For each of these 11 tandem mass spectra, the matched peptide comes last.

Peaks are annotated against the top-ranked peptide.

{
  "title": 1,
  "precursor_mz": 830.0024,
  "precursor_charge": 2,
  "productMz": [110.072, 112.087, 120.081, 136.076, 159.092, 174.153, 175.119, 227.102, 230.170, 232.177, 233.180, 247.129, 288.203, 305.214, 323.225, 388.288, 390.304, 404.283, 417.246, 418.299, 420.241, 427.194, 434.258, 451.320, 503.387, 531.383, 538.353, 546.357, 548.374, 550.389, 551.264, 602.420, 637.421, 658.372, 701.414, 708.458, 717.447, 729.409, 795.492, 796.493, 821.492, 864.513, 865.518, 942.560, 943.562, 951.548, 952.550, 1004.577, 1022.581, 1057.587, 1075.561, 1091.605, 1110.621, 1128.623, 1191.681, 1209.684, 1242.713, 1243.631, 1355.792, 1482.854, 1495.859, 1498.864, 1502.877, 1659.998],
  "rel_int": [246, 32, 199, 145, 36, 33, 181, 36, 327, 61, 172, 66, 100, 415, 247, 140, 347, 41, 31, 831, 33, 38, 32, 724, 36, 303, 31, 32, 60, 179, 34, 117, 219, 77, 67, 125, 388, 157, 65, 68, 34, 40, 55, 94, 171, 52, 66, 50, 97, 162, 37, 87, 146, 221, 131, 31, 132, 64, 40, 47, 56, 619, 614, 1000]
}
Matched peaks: y(1) (451.320), y(2) (550.389), y(3) (637.421), y(4) (708.458), y(5) (795.492), y(6) (942.560), y(7) (1057.587), y(8) (1128.623), b(1) (418.299), b(2) (531.383), b(3) (602.420), b(4) (717.447), b(5) (864.513), b(6) (951.548), b(7) (1022.581), y(8)-H2O (1110.621), b(7)-H2O (1004.577), b(8)-H2O (1091.605), a(1) (390.304), a(2) (503.387), precursor-NH3++ (821.492), immonium F (120.081), tag ion (305.214)
Putative peptide: (tmtpro)-IIADFSASVK(tmtpro)
Confidence: confident, 99%
Intensity explained: 47%

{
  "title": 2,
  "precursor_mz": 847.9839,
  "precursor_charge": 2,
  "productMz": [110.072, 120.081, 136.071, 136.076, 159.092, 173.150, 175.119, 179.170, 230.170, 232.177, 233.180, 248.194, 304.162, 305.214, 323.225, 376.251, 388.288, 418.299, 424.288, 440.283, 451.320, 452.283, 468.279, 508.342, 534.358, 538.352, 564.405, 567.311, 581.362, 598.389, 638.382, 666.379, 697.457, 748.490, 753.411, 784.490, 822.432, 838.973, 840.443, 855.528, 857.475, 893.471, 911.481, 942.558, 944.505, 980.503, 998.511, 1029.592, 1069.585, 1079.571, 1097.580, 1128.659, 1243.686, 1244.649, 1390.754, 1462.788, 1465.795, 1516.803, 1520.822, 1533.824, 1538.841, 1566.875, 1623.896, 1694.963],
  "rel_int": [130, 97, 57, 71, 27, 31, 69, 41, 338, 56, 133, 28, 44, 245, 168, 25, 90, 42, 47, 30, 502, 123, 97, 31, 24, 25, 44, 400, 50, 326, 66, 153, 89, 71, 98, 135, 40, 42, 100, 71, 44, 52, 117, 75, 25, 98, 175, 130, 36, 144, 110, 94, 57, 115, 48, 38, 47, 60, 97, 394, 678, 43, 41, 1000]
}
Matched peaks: y(1) (451.320), y(2) (598.389), y(3) (697.457), y(4) (784.490), y(5) (855.528), y(6) (942.558), y(7) (1029.592), y(8) (1128.659), y(9) (1243.686), b(1) (452.283), b(2) (567.311), b(3) (666.379), b(4) (753.411), b(5) (840.443), b(6) (911.481), b(7) (998.511), b(8) (1097.580), b(9) (1244.649), y(2)-NH3 (581.362), b(5)-H2O (822.432), b(6)-H2O (893.471), b(7)-H2O (980.503), b(8)-H2O (1079.571), a(1) (424.288), a(3) (638.382), a(8) (1069.585), precursor-H2O++ (838.973), precursor (1694.963), immonium F (120.081), tag ion (305.214)
Putative peptide: (tmtpro)-FDVSSASVFK(tmtpro)
Confidence: confident, 99%
Intensity explained: 60%

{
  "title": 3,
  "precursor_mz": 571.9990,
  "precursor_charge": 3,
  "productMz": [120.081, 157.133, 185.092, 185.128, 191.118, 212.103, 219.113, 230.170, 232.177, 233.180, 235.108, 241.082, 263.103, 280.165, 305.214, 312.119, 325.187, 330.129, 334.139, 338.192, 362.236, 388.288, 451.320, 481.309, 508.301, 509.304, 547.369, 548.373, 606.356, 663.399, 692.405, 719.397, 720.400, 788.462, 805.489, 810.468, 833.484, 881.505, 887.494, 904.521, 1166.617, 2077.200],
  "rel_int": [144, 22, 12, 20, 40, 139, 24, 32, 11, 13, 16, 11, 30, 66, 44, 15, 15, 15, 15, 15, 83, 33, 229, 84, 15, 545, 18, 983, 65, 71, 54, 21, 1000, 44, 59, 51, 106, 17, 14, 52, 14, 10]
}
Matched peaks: y(1) (451.320), y(2) (548.373), y(3) (663.399), y(4) (810.468), y(5) (881.505), b(1) (362.236), b(2) (509.304), b(3) (606.356), b(4) (720.400), b(5) (833.484), b(6) (904.521), b(8) (1166.617), b(6)-NH3 (887.494), a(2) (481.309), a(4) (692.405), a(5) (805.489), internal-IA-CO (157.133), internal-IA (185.128), internal-AF-CO (191.118), internal-PN (212.103), internal-AF (219.113), internal-FD-CO (235.108), internal-FD (263.103), internal-PNI (325.187), internal-AFD (334.139), immonium F (120.081), tag ion (305.214)
Putative peptide: (tmtpro)-GFPNIAFDPK(tmtpro)
Confidence: confident, 99%
Intensity explained: 92%

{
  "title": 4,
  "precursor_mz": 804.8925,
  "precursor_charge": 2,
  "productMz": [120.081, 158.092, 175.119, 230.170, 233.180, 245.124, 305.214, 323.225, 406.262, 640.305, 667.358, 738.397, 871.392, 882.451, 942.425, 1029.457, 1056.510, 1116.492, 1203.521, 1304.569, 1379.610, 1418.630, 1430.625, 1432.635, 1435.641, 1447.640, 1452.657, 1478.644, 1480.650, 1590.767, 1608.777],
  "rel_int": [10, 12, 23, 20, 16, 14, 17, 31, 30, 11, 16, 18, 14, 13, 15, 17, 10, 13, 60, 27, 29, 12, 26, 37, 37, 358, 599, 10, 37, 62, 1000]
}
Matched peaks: y(1) (175.119), y(6) (640.305), y(9) (871.392), y(10) (942.425), y(11) (1029.457), y(12) (1116.492), y(13) (1203.521), b(1) (406.262), b(4) (667.358), b(5) (738.397), b(7) (882.451), b(9) (1056.510), y(1)-NH3 (158.092), y(2)-NH3 (245.124), precursor (1608.777), immonium F (120.081), tag ion (305.214)
Putative peptide: (tmtpro)-TSSSAGSSSFGSSR
Confidence: probable, 90%
Intensity explained: 50%

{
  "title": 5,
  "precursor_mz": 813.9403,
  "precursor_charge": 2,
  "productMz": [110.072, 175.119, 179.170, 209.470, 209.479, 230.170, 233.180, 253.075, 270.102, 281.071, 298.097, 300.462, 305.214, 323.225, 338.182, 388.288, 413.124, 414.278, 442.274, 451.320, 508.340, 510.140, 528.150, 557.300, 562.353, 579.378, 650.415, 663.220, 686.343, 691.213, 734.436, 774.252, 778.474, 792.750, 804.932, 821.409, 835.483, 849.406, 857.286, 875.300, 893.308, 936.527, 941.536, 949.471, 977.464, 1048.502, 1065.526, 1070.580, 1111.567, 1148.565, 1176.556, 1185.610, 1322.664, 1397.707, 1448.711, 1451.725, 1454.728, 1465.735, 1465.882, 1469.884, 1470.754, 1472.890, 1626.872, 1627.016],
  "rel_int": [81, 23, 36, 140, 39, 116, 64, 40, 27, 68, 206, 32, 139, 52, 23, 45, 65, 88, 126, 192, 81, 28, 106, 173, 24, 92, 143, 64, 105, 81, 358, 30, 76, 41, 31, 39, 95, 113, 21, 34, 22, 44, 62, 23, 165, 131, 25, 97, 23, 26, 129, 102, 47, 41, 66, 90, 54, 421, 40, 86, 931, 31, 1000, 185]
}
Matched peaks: y(1) (451.320), y(2) (579.378), y(3) (650.415), y(4) (778.474), y(5) (941.536), y(6) (1070.580), y(7) (1185.610), b(1) (442.274), b(2) (557.300), b(3) (686.343), b(4) (849.406), b(5) (977.464), b(6) (1048.502), b(7) (1176.556), y(2)-NH3 (562.353), a(1) (414.278), a(4) (821.409), a(5) (949.471), a(7) (1148.565), precursor-H2O++ (804.932), precursor (1626.872), immonium H (110.072), tag ion (305.214)
Putative peptide: (tmtpro)-HDEYQAQK(tmtpro)
Confidence: confident, 99%
Intensity explained: 44%

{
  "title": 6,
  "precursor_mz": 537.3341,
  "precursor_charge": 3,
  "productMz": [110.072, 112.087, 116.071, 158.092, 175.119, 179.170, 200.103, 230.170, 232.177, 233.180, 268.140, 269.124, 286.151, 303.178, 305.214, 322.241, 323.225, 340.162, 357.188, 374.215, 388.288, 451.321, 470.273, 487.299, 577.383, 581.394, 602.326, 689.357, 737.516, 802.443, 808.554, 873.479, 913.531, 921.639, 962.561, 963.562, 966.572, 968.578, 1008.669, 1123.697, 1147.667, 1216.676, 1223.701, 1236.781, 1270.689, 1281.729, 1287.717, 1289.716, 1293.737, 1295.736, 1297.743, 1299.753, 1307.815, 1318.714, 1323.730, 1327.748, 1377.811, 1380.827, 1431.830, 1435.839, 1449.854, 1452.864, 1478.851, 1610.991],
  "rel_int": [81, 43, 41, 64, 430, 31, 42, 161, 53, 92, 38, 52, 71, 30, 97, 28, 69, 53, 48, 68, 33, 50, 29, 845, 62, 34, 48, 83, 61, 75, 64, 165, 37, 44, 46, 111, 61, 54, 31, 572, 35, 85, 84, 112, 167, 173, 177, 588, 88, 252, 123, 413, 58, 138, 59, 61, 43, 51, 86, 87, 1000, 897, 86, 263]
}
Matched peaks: y(1) (175.119), y(2) (303.178), y(3) (374.215), y(4) (487.299), y(5) (602.326), y(6) (689.357), y(7) (802.443), y(8) (873.479), b(1) (737.516), b(2) (808.554), b(3) (921.639), b(4) (1008.669), b(5) (1123.697), b(6) (1236.781), b(7) (1307.815), y(1)-NH3 (158.092), y(2)-NH3 (286.151), y(3)-NH3 (357.188), y(4)-NH3 (470.273), immonium R-NH3 (112.087), tag ion (305.214)
Putative peptide: (tmtpro)-K(tmtpro)ALSDIAQR
Confidence: confident, 99%
Intensity explained: 33%

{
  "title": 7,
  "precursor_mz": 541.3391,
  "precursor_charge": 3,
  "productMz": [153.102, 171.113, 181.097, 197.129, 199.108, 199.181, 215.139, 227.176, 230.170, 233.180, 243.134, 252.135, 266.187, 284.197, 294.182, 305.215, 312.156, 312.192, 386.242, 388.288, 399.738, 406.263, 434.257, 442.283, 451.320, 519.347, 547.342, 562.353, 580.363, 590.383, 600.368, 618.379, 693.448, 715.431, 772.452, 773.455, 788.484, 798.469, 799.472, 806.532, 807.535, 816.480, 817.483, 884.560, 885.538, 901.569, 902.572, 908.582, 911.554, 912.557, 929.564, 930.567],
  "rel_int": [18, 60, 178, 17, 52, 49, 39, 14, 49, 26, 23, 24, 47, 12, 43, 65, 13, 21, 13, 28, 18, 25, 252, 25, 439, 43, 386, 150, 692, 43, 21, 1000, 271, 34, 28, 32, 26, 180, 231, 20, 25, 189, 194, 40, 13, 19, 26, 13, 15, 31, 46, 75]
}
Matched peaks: y(1) (451.320), y(2) (580.363), y(3) (693.448), y(4) (806.532), b(1) (434.257), b(2) (547.342), b(3) (618.379), b(4) (715.431), b(5) (816.480), b(6) (929.564), y(2)-H2O (562.353), b(3)-H2O (600.368), b(5)-H2O (798.469), b(6)-H2O (911.554), a(1) (406.263), a(2) (519.347), a(3) (590.383), a(5) (788.484), a(6) (901.569), internal-PT-CO (171.113), internal-PT-H2O (181.097), internal-TL-H2O (197.129), internal-PT (199.108), internal-LI-CO (199.181), internal-TL (215.139), internal-LI (227.176), internal-IE (243.134), internal-PTL-H2O (294.182), internal-PTL (312.192), tag ion (305.215), b(5) iso1 (817.483)
Putative peptide: (tmtpro)-EIAPTLIEK(tmtpro)
Confidence: confident, 99%
Intensity explained: 85%

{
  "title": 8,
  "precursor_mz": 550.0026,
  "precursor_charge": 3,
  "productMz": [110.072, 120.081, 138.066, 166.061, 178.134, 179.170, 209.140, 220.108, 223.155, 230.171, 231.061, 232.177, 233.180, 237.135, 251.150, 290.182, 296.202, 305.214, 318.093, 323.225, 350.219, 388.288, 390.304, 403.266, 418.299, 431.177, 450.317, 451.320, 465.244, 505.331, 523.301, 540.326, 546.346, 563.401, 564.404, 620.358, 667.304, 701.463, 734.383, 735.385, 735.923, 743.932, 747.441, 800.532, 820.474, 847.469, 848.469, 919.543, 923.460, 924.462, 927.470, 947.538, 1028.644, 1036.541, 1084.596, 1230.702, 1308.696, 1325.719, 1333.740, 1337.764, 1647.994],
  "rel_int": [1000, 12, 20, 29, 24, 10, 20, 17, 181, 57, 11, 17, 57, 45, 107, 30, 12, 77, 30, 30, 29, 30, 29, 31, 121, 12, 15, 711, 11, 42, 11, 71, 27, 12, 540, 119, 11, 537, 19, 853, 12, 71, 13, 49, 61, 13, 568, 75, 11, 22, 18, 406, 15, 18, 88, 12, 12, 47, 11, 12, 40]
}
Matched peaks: y(1) (451.320), y(2) (564.404), y(3) (701.463), y(4) (800.532), y(6) (1028.644), y(8) (1230.702), b(1) (418.299), b(2) (505.331), b(3) (620.358), b(4) (735.385), b(5) (848.469), b(6) (947.538), b(7) (1084.596), a(1) (390.304), a(5) (820.474), a(6) (919.543), precursor (1647.994), internal-VH-CO (209.140), internal-HI-CO (223.155), internal-DD (231.061), internal-VH (237.135), internal-HI (251.150), internal-SDD (318.093), internal-LVH (350.219), internal-SDDL (431.177), internal-DLVH (465.244), immonium H (110.072), tag ion (305.214)
Putative peptide: (tmtpro)-LSDDLVHIK(tmtpro)
Confidence: confident, 99%
Intensity explained: 88%

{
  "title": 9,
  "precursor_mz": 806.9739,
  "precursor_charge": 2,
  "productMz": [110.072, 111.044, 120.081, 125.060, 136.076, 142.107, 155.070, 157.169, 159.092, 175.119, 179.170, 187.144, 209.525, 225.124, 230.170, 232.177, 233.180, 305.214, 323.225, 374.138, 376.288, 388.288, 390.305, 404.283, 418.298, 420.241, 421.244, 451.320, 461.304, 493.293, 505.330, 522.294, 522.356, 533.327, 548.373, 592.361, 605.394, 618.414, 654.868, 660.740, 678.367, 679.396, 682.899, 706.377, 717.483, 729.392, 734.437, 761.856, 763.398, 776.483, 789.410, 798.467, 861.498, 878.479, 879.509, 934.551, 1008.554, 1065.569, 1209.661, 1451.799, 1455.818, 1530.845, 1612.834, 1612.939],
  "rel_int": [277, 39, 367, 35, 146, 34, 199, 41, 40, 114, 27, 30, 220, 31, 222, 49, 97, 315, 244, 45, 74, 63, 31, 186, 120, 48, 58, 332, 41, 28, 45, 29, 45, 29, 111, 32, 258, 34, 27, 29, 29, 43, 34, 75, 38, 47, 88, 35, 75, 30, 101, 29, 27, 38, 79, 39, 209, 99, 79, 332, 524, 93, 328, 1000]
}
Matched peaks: y(1) (451.320), y(2) (548.373), y(3) (605.394), y(4) (734.437), y(6) (934.551), y(9) (1209.661), b(1) (404.283), b(2) (505.330), b(3) (592.361), b(4) (679.396), b(6) (879.509), b(7) (1008.554), b(8) (1065.569), b(6)-H2O (861.498), a(1) (376.288), precursor-NH3++ (798.467), precursor (1612.939), tag ion (305.214)
Putative peptide: (tmtpro)-VTSSSLEGPK(tmtpro)
Confidence: confident, 99%
Intensity explained: 40%

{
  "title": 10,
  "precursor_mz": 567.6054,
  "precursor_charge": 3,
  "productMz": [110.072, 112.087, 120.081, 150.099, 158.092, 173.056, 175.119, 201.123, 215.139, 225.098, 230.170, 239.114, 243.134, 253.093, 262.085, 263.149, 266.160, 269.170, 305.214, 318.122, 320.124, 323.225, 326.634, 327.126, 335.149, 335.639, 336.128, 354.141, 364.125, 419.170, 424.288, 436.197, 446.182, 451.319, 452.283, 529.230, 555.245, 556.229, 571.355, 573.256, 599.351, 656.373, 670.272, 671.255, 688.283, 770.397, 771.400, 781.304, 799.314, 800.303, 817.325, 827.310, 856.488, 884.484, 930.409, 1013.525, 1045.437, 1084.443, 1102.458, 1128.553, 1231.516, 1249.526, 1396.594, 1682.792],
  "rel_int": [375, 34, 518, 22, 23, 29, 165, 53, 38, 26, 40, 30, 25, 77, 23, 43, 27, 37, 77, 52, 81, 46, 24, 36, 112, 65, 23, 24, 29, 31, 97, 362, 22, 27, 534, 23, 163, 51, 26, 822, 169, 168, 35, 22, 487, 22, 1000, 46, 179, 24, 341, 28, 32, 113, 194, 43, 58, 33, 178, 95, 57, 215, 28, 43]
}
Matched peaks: y(1) (175.119), y(2) (335.149), y(3) (436.197), y(4) (573.256), y(5) (688.283), y(6) (817.325), y(7) (930.409), y(8) (1045.437), y(9) (1102.458), y(10) (1249.526), b(1) (452.283), b(2) (599.351), b(3) (656.373), b(4) (771.400), b(5) (884.484), b(6) (1013.525), b(7) (1128.553), y(1)-NH3 (158.092), y(2)-NH3 (318.122), y(3)-NH3 (419.170), y(4)-H2O (555.245), y(4)-NH3 (556.229), y(5)-H2O (670.272), y(5)-NH3 (671.255), y(5)-H2O++ (335.639), y(5)-NH3++ (336.128), y(6)-H2O (799.314), y(6)-NH3 (800.303), y(9)-H2O (1084.443), y(10)-H2O (1231.516), a(1) (424.288), a(2) (571.355), a(5) (856.488), internal-GD (173.056), internal-LE-CO (215.139), internal-DH-CO (225.098), internal-HT (239.114), internal-LE (243.134), internal-DH (253.093), internal-TC(cam) (262.085), internal-FGD (320.124), internal-DHT (354.141), immonium H (110.072), immonium R-NH3 (112.087), immonium F (120.081), tag ion (305.214)
Putative peptide: (tmtpro)-FFGDLEDHTC(cam)R
Confidence: confident, 99%
Intensity explained: 92%

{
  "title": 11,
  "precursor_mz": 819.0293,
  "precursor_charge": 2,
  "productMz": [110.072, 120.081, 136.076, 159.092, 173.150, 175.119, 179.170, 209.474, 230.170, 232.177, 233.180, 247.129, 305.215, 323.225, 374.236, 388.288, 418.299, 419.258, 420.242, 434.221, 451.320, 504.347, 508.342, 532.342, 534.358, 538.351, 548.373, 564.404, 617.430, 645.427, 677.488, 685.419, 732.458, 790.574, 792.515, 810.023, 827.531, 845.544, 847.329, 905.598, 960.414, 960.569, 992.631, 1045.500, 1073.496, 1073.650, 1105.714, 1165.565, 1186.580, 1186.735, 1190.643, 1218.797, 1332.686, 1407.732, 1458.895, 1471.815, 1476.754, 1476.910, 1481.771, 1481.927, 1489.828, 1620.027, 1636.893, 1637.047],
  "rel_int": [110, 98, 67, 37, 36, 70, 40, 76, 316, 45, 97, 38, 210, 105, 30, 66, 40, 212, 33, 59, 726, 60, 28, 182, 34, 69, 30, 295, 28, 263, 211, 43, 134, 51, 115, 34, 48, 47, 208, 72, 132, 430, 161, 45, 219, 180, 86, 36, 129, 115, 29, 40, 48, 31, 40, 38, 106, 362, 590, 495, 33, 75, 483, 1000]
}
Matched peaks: y(1) (451.320), y(2) (564.404), y(3) (677.488), y(4) (792.515), y(5) (905.598), y(6) (992.631), y(7) (1105.714), y(8) (1218.797), b(1) (419.258), b(2) (532.342), b(3) (645.427), b(4) (732.458), b(5) (845.544), b(6) (960.569), b(7) (1073.650), b(8) (1186.735), b(5)-H2O (827.531), a(2) (504.347), a(3) (617.430), precursor-H2O++ (810.023), precursor (1637.047), tag ion (305.215)
Putative peptide: (tmtpro)-NLLSLDIIK(tmtpro)
Confidence: confident, 99%
Intensity explained: 50%

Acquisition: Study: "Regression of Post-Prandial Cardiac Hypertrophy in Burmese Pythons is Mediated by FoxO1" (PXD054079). Sample: Python bivittatus. Cleaved with trypsin. Analysis was carried out on Q Exactive HF-X. Charge deconvolution was applied to those fragments whose charge was readable.